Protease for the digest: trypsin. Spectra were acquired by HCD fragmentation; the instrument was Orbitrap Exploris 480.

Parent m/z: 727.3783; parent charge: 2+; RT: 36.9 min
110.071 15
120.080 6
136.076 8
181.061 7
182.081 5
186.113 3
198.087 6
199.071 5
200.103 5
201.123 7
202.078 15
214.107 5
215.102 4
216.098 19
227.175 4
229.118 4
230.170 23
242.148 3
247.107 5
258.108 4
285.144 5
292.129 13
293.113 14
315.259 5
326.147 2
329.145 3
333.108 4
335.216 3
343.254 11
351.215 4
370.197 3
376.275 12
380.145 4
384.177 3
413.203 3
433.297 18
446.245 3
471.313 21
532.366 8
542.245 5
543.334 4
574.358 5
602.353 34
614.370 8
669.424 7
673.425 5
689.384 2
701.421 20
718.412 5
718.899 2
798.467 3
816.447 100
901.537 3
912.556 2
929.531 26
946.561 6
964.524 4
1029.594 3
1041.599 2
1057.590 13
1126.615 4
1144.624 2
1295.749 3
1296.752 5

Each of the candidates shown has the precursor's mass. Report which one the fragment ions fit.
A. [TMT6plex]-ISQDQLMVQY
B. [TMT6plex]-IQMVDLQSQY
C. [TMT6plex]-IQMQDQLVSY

B fits best. For the b and y ions, the match counts are 3 for A, 9 for B and 4 for C.

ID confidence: 99%
Annotation: 136.076 immonium Y | 182.081 y1 | 198.087 int QS-18 | 201.123 int DL-28 | 215.102 int VD | 216.098 int QS | 229.118 int DL | 230.170 cleaved tag | 242.148 int LQ | 292.129 y2-18 | 293.113 y2-17 | 315.259 a1 | 343.254 b1 | 380.145 y3-17 | 471.313 b2 | 574.358 a3 | 602.353 b3 | 673.425 a4 | 701.421 b4 | 816.447 b5 | 901.537 a6 | 929.531 b6 | 1029.594 a7 | 1057.590 b7 | 1126.615 b8-18 | 1144.624 b8